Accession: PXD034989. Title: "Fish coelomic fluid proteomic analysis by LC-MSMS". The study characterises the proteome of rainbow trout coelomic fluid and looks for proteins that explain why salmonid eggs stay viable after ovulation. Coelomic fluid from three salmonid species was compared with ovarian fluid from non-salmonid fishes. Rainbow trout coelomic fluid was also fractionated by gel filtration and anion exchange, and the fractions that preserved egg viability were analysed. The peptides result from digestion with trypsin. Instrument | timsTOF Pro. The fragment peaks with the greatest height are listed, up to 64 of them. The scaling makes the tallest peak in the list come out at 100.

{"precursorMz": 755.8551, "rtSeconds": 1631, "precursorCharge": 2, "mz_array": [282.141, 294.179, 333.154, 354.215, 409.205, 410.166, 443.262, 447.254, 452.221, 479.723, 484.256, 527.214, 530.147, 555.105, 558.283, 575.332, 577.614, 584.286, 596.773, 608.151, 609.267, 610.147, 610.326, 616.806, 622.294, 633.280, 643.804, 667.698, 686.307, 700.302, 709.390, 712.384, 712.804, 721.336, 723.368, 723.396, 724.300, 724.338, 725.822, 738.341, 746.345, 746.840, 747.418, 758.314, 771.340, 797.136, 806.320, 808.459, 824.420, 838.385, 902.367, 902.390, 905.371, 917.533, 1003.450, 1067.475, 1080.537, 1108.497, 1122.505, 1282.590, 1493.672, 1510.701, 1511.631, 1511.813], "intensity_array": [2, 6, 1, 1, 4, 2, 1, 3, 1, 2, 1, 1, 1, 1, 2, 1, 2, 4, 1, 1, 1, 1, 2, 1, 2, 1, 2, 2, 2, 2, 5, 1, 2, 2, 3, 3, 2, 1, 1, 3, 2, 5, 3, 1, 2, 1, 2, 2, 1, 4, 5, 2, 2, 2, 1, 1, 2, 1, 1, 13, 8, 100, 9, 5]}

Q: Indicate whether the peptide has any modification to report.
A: No modifications to list.

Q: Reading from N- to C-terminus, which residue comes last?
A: K, that is, lysine.

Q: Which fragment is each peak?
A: 294.179 [y2 +FK] | 409.205 [y3 +D] | 723.368 [y6 +NTV] | 838.385 [y7 +D] | 1080.537 [y9 +NK] | 584.286 [y10 2+ +S] | 1282.590 [y11 +D] | 902.390 [b8] | 1003.450 [b9 +T] | 609.267 [b11 2+ +VD] | 633.280 [y11-NH3 2+] | 527.214 [b5-H2O] | 746.840 [precursor-H2O 2+] | 1510.701 [precursor]

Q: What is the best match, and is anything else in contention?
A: DLDSNKDNTVDFK - high

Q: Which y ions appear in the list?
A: y2, y3, y6, y7, y9, y10 and y11.

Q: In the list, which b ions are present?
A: b8, b9 and b11.

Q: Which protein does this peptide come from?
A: Protein S100 (GSONMT00036132001, A0A060X0J4, Oncorhynchus mykiss), residues 60 to 72 (not unique: other genes encoding it, 5).

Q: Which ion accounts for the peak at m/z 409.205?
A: m/z: 409.205 | Ion: y3 | Description: the last 3 residues (DFK), charge 1+